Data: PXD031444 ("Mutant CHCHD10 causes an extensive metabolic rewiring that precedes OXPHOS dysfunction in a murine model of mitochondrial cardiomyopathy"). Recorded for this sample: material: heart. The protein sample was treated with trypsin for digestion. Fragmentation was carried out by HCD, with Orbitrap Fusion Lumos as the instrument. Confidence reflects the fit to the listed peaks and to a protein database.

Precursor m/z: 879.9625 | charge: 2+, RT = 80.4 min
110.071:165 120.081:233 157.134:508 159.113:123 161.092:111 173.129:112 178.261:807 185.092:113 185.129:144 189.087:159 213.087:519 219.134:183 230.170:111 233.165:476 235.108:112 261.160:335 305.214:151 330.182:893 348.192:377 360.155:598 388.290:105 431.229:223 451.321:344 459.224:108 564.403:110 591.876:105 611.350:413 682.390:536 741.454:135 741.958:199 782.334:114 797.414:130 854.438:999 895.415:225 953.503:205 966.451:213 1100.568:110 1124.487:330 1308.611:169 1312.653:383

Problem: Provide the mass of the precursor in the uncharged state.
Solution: Result 1757.910 Da; calc: (m/z − 1.00728) × 2.

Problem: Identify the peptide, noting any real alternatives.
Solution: LFSVPDFVGDAC(+57.02)K(+304.21)
Chance of being right: 0.99

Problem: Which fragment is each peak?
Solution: {"y5": 854.438, "b3-H2O": 330.182, "internal-PDF": 360.155, "y3": 682.390, "internal-PD": 213.087, "a2": 233.165, "y2": 611.350, "y9": 1312.653, "b3": 348.192, "y1": 451.321, "b2": 261.160, "immonium F": 120.081, "internal-FSVP": 431.229, "y6": 953.503, "tag ion": 305.214, "y4": 797.414, "internal-PD-CO": 185.092, "internal-FS": 235.108, "y7": 1100.568, "internal-VPDF": 459.224}

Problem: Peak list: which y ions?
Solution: y1, y2, y3, y4, y5, y6, y7 and y9.

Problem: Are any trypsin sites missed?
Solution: No missed sites.

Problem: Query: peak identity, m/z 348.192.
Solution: m/z 348.192, ion b3, the first 3 residues (LFS), charge 1+.